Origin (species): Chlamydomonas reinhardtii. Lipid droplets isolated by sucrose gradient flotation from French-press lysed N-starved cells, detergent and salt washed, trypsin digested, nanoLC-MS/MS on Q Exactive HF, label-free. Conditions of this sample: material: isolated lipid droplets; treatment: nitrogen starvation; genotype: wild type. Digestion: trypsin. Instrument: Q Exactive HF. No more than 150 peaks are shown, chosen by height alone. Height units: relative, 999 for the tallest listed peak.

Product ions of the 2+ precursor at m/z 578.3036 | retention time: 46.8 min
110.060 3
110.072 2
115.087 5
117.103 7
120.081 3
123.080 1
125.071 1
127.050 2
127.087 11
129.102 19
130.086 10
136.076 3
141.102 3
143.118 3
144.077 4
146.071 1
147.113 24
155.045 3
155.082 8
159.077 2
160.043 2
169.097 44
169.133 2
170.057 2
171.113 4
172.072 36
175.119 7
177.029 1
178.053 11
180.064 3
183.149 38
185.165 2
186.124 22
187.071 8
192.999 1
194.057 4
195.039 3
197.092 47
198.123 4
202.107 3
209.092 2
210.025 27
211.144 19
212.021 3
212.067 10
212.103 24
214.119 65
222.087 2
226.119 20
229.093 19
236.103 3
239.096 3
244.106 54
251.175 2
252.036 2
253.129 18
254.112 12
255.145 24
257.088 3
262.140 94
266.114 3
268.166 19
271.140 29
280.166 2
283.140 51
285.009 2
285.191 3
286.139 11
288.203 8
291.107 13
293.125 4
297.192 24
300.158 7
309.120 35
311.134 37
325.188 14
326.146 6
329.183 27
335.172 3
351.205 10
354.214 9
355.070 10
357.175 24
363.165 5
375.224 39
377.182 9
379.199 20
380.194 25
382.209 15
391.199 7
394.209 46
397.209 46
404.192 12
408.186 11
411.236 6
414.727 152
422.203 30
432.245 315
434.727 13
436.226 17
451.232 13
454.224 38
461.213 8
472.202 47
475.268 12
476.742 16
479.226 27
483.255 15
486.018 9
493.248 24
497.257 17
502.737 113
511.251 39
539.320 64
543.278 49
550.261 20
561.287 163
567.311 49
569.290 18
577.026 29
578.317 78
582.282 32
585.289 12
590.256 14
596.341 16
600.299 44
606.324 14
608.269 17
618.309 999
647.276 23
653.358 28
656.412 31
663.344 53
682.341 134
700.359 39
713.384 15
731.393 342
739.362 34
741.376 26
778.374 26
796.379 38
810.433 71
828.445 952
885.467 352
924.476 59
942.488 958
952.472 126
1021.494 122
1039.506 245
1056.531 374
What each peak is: 147.11 y1 | 262.14 y2 | 375.22 y3 | 432.25 y4 | 561.29 y5 | 618.31 y6 | 731.39 y7 | 828.45 y8 | 414.73 y8^2+ | 885.47 y9 | 942.49 y10 | 1056.53 y11 | 214.12 b2 | 271.14 b3 | 129.10 y1-H2O | 130.09 y1-NH3 | 543.28 y5-H2O | 600.30 y6-H2O | 713.38 y7-H2O | 810.43 y8-H2O | 434.73 y9-NH3^2+ | 924.48 y10-H2O | 1039.51 y11-NH3 | 197.09 b2-NH3 | 253.13 b3-H2O | 254.11 b3-NH3 | 311.13 b4-NH3 | 408.19 b5-NH3 | 186.12 a2 | 127.09 internal-GP-CO | 143.12 internal-LG-CO | 144.08 internal-NG-CO | 155.08 internal-GP | 159.08 internal-GE-CO | 171.11 internal-LG | 172.07 internal-NG | 183.15 internal-PL-CO | 187.07 internal-GE | 211.14 internal-PL | 212.10 internal-GGP | 229.09 internal-NGG | 268.17 internal-GPL | 286.14 internal-GLD | 300.16 internal-LGE | 325.19 internal-GGPL | 326.15 internal-NGGP | 357.18 internal-LGEG | 397.21 internal-PLGE | 567.31 internal-PLGEGL
Possible identities:
1) VNGGPLGEGLDK, probability 0.99
Mods: none | Chemical formula: C49H82N14O18 | Calculated mass: 1154.5932 Da | Mass error: -0.4 ppm | Backbone bonds with an ion: 11 of 11 | Protein: Chlorophyll a-b binding protein, chloroplastic (LhcII-4, Q93VE0) | Residues: 168-179 | Taxon: Chlamydomonas reinhardtii | Neutral mass: 1154.593 Da